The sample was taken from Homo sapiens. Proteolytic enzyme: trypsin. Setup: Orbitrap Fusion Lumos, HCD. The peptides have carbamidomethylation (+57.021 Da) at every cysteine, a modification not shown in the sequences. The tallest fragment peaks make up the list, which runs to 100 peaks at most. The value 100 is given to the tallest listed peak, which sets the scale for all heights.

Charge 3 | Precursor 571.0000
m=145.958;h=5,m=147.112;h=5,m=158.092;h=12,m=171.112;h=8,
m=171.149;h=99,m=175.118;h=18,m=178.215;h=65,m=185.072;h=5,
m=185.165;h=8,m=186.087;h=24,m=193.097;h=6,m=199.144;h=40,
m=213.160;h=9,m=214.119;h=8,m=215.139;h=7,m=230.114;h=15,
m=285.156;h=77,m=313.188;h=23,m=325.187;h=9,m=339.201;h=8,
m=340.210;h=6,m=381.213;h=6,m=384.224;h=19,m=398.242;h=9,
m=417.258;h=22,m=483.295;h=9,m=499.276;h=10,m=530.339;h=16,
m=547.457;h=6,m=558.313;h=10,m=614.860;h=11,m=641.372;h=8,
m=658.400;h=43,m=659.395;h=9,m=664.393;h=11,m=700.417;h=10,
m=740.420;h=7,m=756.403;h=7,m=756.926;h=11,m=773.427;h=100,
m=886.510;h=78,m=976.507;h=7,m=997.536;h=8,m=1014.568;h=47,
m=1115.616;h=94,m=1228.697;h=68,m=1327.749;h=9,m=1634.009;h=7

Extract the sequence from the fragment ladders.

Taking the precursor at m/z 571.0000 with its charge of 3+, we get a neutral mass of 1709.978 Da.

In the y series, reading runs from the C-terminus and begins at water plus a proton (19.018):
y1 175.118: +156.100 = R
y? 417.258: +242.140 = possibly E + L/I, or K + N (order not shown)
y? 530.339: +113.081 = L/I
y? 658.400: +128.061 = Q
y? 773.427: +115.027 = D
y? 886.510: +113.083 = L/I
y? 1014.568: +128.058 = Q
y? 1115.616: +101.048 = T
y? 1228.697: +113.081 = L/I
y? 1327.749: +99.052 = V
What is left from the last y ion to MH+: 383.24 = a stretch that the mass alone does not identify

In the b series, reading runs from the N-terminus and begins at a proton (1.007):
b2 199.144: +198.137 = maybe V + V
b3 313.188: +114.044 = N
b4 384.224: +71.036 = A
b5 483.295: +99.071 = V

Combined: [198.137]NAVLTQLDQL[242.140]R. These steps give only the mass of each gap. L stands for leucine or isoleucine, which have the same mass.

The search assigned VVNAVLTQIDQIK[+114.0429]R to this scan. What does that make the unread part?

The gap of 198.137 is VV, calculated 198.137.
The gap of 242.140 is K[+114.0429], calculated 242.138.
The peptide's calculated mass is 1709.979 Da.

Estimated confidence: very high
Peak assignments: 773.427 y5+; 171.149 a2+; 1115.616 y8+; 886.510 y6+; 285.156 int VNA; 1228.697 y9+; 1014.568 y7+; 658.400 y4+; 199.144 b2+; 186.087 int NA; 313.188 b3+; 417.258 y2+; 384.224 b4+; 175.118 y1+; 530.339 y3+; 230.114 int TQ; 158.092 y1-NH3+; 756.926 y12++; 614.860 y9++; 664.393 y10++; 558.313 y8++; 499.276 y7-NH3++; 213.160 int VL; 1327.749 y10+; 483.295 b5+; 398.242 int NAVL; 997.536 y7-NH3+; 214.119 int VN; 185.165 int VL-CO; 641.372 y4-NH3+; 171.112 int AV; 215.139 int LT; 756.403 y5-NH3+